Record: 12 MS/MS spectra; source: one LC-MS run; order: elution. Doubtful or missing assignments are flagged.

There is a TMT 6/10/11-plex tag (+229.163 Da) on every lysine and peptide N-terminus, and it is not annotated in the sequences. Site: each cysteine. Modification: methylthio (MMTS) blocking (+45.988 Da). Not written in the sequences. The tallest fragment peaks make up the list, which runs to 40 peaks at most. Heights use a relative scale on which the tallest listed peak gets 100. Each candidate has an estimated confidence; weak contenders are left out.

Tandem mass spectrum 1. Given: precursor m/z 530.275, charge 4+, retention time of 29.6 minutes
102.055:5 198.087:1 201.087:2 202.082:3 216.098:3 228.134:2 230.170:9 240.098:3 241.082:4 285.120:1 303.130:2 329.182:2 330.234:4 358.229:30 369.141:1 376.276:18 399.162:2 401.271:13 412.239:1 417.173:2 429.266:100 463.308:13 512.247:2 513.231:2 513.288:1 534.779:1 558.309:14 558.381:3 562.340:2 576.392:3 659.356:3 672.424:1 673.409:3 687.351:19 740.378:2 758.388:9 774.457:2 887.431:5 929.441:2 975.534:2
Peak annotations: y_1 +K 376.276; y_2 +S 463.308; y_3 +L 576.392; b_1 +Q 358.229; b_2 +A 429.266; b_3 +E 558.309; b_4 +E 687.351; b_5 +A 758.388; b_6 +E 887.431; y_3-H2O 558.381; y_4-H2O 672.424; y_4-NH3 673.409; y_5-NH3 774.457; b_2-NH3 412.239; b_5-H2O 740.378; a_1 330.234; a_2 401.271; a_4 659.356; internal QS(-h2o) 198.087; internal AE 201.087; internal NT 216.098; internal NL 228.134; internal S(-h2o)NT 285.120; internal TNL 329.182; internal S(-h2o)NTN 399.162; E immonium 102.055; tag ion 230.170
Proposed peptide: QAEEAEEQS(-h2o)NTNLSK (prob. 0.55); else QAEEAEE(-h2o)QSNTNLSK (prob. 0.15); else QAEEAEEQSNT(-h2o)NLSK (prob. 0.15)
The peaks do not settle the modification site.
Source protein: Myosin-2 (Myh2, G3UW82)

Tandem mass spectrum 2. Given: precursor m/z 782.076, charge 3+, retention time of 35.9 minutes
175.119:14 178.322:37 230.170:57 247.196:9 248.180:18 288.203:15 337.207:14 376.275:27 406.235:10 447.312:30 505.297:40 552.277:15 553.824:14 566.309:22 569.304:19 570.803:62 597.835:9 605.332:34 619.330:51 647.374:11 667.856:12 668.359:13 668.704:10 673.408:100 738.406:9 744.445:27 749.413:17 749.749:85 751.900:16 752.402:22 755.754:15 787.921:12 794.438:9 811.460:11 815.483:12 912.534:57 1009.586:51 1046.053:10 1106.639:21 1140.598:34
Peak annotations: y_1 +K 376.275; y_2 +A 447.312; y_4 +PE 673.408; y_4++ 337.207; y_5 +A 744.445; y_6 +A 815.483; y_7 +P 912.534; y_8 +P 1009.586; y_8++ 505.297; y_9 +P 1106.639; y_9++ 553.824; b_6 811.460; b_6++ 406.235; b_6-NH3 794.438; b_9-H3PO4 1140.598; b_9-H3PO4++ 570.803; b_10-H3PO4++ 619.330; b_11-H3PO4++ 667.856; b_13-H3PO4++ 751.900; p-H3PO4+++ 749.413; tag ion 230.170; b_11-H3PO4++ isotope 668.359; b_13-H3PO4++ isotope 752.402
Proposed peptide: RSPGPSPYS(ph)PPPAAPEAK (prob. 0.99)
Molecular formula: C97[13C]8H165N24[15N]2O32P
Source protein: Proline-rich protein 33 (Prr33, Q8C494)
Order not fixed by the main ion series: R1-S6, P7-S9, P15-E16

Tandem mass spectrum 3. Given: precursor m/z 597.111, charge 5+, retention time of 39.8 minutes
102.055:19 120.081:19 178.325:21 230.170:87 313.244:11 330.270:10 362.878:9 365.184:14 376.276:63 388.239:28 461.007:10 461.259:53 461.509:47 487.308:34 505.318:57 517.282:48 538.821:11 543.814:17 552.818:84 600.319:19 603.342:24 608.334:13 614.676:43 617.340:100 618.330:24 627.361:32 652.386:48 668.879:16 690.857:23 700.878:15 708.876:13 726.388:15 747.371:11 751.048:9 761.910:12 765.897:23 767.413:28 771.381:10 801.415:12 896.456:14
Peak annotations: y_1 +K 376.276; y_2 +E 505.318; y_3 +F 652.386; y_4 +D 767.413; y_5 +E 896.456; y_6++ +K 627.361; y_7++ +M(diox) 708.876; y_8++ +N 765.897; y_9++ +A 801.415; b_2 +SA 388.239; b_3 +E 517.282; b_4 +T 618.330; b_5 +E 747.371; b_6++ +K 552.818; b_7++ +E 617.340; b_8++ +M(ox) 690.857; y_2-H2O 487.308; b_4-H2O 600.319; b_6-H2O++ 543.814; b_7-H2O++ 608.334; E immonium 102.055; F immonium 120.081; tag ion 230.170
Proposed peptide: SAETEKEM(ox)ANM(diox)KEDFEK (prob. 0.90)
Molecular formula: C115[13C]16H213N25[15N]4O44S2
Source protein: Myosin-4 (Myh4, Q5SX39)
Order not fixed by the main ion series: S1-A2

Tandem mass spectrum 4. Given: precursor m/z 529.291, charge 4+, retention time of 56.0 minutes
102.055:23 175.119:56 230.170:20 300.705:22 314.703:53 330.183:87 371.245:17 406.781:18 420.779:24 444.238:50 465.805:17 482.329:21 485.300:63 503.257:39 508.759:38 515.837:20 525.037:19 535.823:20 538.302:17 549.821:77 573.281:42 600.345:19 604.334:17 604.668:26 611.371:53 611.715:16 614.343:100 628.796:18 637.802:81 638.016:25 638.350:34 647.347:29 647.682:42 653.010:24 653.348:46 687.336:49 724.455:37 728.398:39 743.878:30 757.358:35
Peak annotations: y_1 +R 175.119; y_4 +AQE 503.257; y_5++ +R 330.183; y_7++ +LD 444.238; y_8++ +E 508.759; y_9++ +E 573.281; y_10++ +E 637.802; y_11++ +V 687.336; y_12++ +L 743.878; b_3++ +RIQ(deam) 314.703; b_4++ +L 371.245; b_5++ +V 420.779; b_6++ +E 485.300; b_7++ +E 549.821; b_8++ +E 614.343; b_10++ +LD 728.398; b_13+++ +RAQ 604.334; b_14+++ +E 647.347; y_6-NH3 757.358; y_10-H2O++ 628.796; b_2-NH3 482.329; b_3-NH3 611.371; b_4-NH3 724.455; p-NH3++++ 525.037; E immonium 102.055; tag ion 230.170; b_13+++ isotope 604.668; b_14+++ isotope 647.682
Proposed peptide: RIQ(deam)LVEEELDRAQER (prob. 0.95)
Molecular formula: C86[13C]4H153N26[15N]O31
Order not fixed by the main ion series: R1-Q3, L9-D10, A12-Q13

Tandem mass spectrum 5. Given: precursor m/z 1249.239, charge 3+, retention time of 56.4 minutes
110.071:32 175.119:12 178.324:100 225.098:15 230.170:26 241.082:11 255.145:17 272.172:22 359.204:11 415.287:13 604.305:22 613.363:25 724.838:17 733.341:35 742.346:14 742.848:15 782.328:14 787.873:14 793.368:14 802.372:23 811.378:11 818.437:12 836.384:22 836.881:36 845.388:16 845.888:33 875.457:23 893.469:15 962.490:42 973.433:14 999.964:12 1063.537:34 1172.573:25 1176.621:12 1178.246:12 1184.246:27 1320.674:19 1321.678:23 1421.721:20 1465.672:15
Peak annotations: y_1 +R 175.119; y_2 +P 272.172; y_3 +S 359.204; y_6 +SSA 604.305; y_8 +TL 818.437; y_10 +GS 962.490; y_11 +T 1063.537; y_12 +L 1176.621; y_14 +GS 1320.674; y_15 +T 1421.721; b_6 973.433; y_2-NH3 255.145; b_4-H3PO4 613.363; b_6-H3PO4 875.457; b_27-H3PO4++ 1465.672; H immonium 110.071; tag ion 230.170; y_14 isotope 1321.678
Proposed peptide: ARSS(ph)FDSSTAENHSLSGS(ph)LTGSLTGSTLSSASPR selected as M+1 (prob. 0.10); else ARSS(ph)FDSSTAENHSLS(ph)GSLTGSLTGSTLSSASPR selected as M+1 (prob. 0.10); else ARSS(ph)FDSSTAENHS(ph)LSGSLTGSLTGSTLSSASPR selected as M+1 (prob. 0.10); else ARSS(ph)FDSS(ph)TAENHSLSGSLTGSLTGSTLSSASPR selected as M+1 (prob. 0.05)
The peaks do not settle the modification site.

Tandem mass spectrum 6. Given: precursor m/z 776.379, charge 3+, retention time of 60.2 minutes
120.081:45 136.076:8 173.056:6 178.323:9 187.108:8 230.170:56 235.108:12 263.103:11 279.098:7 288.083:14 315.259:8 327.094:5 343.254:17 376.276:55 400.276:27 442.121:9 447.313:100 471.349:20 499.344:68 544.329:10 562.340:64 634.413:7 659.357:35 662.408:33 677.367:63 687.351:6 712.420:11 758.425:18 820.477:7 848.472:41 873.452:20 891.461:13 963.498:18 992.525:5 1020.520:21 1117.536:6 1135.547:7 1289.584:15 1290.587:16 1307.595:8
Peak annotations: y_1 +K 376.276; y_2 +A 447.313; y_3 +D 562.340; y_4 +D 677.367; y_6 +DV 891.461; y_10 1307.595; b_1 +L 343.254; b_2 +G 400.276; b_3 +V 499.344; b_4 +Y 662.408; b_6 +DA 848.472; b_7 +D 963.498; b_8 +G 1020.520; b_9 +D(-h2o) 1117.536; b_11 +GD 1289.584; y_3-H2O 544.329; y_4-H2O 659.357; y_5-H2O 758.425; y_6-H2O 873.452; y_8-H2O 1135.547; a_1 315.259; a_3 471.349; a_4 634.413; a_6 820.477; a_8 992.525; internal DG 173.056; internal DF-CO 235.108; internal DF 263.103; internal YD 279.098; internal DGD(-h2o)G 327.094; F immonium 120.081; Y immonium 136.076; tag ion 230.170; b_11 isotope 1290.587
Proposed peptide: LGVYDADGD(-h2o)GDFDVDDAK (prob. 0.55); else LGVYDADGDGD(-h2o)FDVDDAK (prob. 0.20); else LGVYDADGDGDFDVD(-h2o)DAK (prob. 0.10)
The peaks do not settle the modification site.
Source protein: Aspartyl/asparaginyl beta-hydroxylase (Asph, Q8BSY0)

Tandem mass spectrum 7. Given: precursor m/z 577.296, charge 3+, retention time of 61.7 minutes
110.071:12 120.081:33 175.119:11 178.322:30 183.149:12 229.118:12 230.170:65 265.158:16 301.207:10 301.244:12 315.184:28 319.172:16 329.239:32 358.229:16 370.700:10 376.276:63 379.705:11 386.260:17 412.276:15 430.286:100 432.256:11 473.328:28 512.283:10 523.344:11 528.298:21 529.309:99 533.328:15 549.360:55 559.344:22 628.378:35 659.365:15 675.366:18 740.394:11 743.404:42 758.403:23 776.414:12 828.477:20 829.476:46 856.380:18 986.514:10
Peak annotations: y_1 +R 175.119; y_3 +SG 319.172; y_4 +I 432.256; y_5 +P 529.309; y_5++ 265.158; y_6 +V 628.378; y_7 +D 743.404; b_1 +A 301.207; b_2 +G 358.229; y_5-NH3 512.283; b_4-H3PO4 528.298; b_5-H3PO4 675.366; b_6-H3PO4 776.414; b_6-H2O 856.380; F immonium 120.081; tag ion 230.170
Proposed peptide: AGS(ph)TFTIDVPISGR (prob. 0.55); else AGST(ph)FTIDVPISGR (prob. 0.45)
The peaks do not settle the modification site.
Source protein: Titin (Ttn, A2ASS6)

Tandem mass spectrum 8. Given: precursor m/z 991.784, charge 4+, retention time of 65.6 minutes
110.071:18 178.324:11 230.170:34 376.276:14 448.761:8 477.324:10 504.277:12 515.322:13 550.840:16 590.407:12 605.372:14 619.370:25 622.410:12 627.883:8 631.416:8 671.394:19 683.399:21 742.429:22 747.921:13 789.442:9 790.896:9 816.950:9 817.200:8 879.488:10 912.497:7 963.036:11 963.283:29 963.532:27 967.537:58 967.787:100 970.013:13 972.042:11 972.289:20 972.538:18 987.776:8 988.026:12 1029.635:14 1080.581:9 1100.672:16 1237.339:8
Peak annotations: y_1 +K 376.276; y_2 +T 477.324; y_3 +L 590.407; y_7++ 631.416; b_5 1029.635; b_5++ 515.322; b_6 +A 1100.672; b_6++ 550.840; b_7++ +H 619.370; b_8++ +Q 683.399; y_7-H2O++ 622.410; y_15-NH3++ 1080.581; H immonium 110.071; tag ion 230.170
Proposed peptide: KALQ(deam)EAHQQT(ph)LDDLQAEEDKVNTLTK (prob. 0.90)
Molecular formula: C157[13C]16H288N39[15N]4O59P
Order not fixed by the main ion series: K1-E5, Q9-D19, K20-T23

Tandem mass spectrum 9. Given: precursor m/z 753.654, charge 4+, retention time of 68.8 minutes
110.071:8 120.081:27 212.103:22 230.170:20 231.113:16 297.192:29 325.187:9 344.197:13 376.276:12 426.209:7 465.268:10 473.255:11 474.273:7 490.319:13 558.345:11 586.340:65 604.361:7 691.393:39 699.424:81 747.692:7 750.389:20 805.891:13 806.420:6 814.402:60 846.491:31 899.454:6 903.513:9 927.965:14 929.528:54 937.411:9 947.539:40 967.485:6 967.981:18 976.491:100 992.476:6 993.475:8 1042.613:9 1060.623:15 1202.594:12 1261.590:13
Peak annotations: y_1 +K 376.276; y_2 +N 490.319; y_3 +N 604.361; y_4 +S 691.393; y_5 +N(deam) 806.420; y_9 1202.594; y_13++ 814.402; y_15++ +GI 899.454; y_16++ +G 927.965; y_17++ +P 976.491; b_3 +GEG 473.255; b_4 +I 586.340; b_5 +L 699.424; b_6 +F 846.491; b_7 +T 947.539; b_8 +L 1060.623; y_13-NH3++ 805.891; y_17-H2O++ 967.485; y_17-NH3++ 967.981; b_7-H2O 929.528; b_8-H2O 1042.613; a_4 558.345; internal PN 212.103; internal LPGG 325.187; internal PGRD 426.209; F immonium 120.081; tag ion 230.170
Proposed peptide: GEGILFTLPGGIPGRDPNANN(deam)SNNK (prob. 0.90)
Molecular formula: C125[13C]8H213N35[15N]2O42
Order not fixed by the main ion series: G1-G3, G11-I12, P13-D16, P17-N20

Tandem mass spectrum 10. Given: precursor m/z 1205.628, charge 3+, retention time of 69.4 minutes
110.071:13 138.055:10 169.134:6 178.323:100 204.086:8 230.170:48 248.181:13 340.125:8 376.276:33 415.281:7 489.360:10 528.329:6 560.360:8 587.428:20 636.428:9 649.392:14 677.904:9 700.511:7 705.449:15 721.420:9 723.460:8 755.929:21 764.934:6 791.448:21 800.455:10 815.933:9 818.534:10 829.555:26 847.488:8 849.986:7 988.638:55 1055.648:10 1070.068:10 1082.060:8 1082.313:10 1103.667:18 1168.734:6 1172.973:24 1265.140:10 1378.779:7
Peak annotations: y_1 +K 376.276; y_2 +I 489.360; y_3 +F 636.428; y_4 +S 723.460; b_1 +K 587.428; b_2 +I 700.511; b_3 +E 829.555; b_3++ 415.281; b_5 +PE 1055.648; b_5++ 528.329; b_6 +L 1168.734; b_7++ +E 649.392; b_8++ +G 677.904; b_9++ +S 721.420; b_10++ +S 764.934; b_11++ +A 800.455; b_12++ +V 849.986; b_16++ 1070.068; y_4-H2O 705.449; y_5-H2O 818.534; y_7-H2O 988.638; y_8-H2O 1103.667; y_11-H3PO4 1378.779; y_13-H3PO4++ 815.933; y_19-H3PO4++ 1082.060; b_10-H2O++ 755.929; b_11-H2O++ 791.448; p-H3PO4+++ 1172.973; internal SHD 340.125; H immonium 110.071; tag ion 230.170
Proposed peptide: KIEPELEGSSAVTSHDS(ph)STN(deam)GLISFIK (prob. 0.85)
Molecular formula: C147[13C]12H260N34[15N]3O55P
Source protein: Glucose-6-phosphate isomerase (Gpi, P06745)
Order not fixed by the main ion series: P4-E5, T13-D16, S17-I23

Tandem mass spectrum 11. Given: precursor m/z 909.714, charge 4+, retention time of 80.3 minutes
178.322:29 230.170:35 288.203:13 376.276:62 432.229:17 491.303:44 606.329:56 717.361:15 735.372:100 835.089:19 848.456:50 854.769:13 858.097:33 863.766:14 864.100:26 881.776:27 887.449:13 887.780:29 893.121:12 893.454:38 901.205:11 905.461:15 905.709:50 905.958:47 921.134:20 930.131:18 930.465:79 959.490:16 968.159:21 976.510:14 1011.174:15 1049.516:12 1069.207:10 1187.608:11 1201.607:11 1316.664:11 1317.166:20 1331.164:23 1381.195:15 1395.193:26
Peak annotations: y_1 +K 376.276; b_2 +SD 432.229; b_22+++ 863.766; b_24+++ +AQ 930.131; tag ion 230.170; b_22+++ isotope 864.100
Proposed peptide: SDLSRELEEISERLEEAGGATSAQVEM(ox)N(-nh3)K (prob. 0.20); else SDLSRELEEISERLEEAGGATSAQ(-nh3)VEM(ox)NK (prob. 0.15)
The peaks do not settle the modification site.

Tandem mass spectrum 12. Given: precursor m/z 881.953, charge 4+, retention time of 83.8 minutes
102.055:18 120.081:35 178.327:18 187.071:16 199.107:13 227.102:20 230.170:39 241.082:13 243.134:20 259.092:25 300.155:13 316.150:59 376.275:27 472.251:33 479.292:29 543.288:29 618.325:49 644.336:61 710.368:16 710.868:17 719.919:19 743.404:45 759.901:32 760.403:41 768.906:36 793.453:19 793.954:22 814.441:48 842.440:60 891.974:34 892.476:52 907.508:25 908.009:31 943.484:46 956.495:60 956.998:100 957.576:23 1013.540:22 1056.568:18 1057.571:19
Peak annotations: y_3 +PEA 316.150; y_4 +R 472.251; y_5 +A 543.288; y_6 +T 644.336; y_7 +V 743.404; y_8 +A 814.441; y_9 +E 943.484; y_10 +L 1056.568; b_10++ 768.906; b_11++ +F 842.440; b_12++ +V 891.974; b_13++ +E 956.495; b_5-H3PO4 957.576; b_5-H3PO4++ 479.292; b_7-H2O++ 618.325; b_9-H2O++ 710.368; b_10-H3PO4++ 719.919; b_10-H2O++ 759.901; b_11-H3PO4++ 793.453; b_13-H3PO4++ 907.508; internal GE 187.071; internal PT 199.107; internal PE 227.102; internal EE-H2O 241.082; internal EL 243.134; internal EE 259.092; internal ELG 300.155; E immonium 102.055; F immonium 120.081; tag ion 230.170; b_9-H2O++ isotope 710.868; b_10-H2O++ isotope 760.403; b_11-H3PO4++ isotope 793.954; b_12++ isotope 892.476; b_13-H3PO4++ isotope 908.009; b_13++ isotope 956.998; y_10 isotope 1057.571
Proposed peptide: AEKTS(ph)PTPSVFVELGEEELEAVTARPEA (prob. 0.75); else AEKT(ph)SPTPSVFVELGEEELEAVTARPEA (prob. 0.10)
The peaks do not settle the modification site.
Source protein: Bcl-2-like protein 13 (Bcl2l13, P59017)

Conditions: The sample derives from Mus musculus. Experimental condition: strain: C57BL/6J; material: quadriceps muscle; extract: TiO2 phosphopeptide enrichment (acetyl-lysine flow-through); sex: male; mixed groups: young, aged, aged + Corylin, pooled reference. Cleaved with trypsin. The mass spectrometer was Orbitrap Fusion Lumos.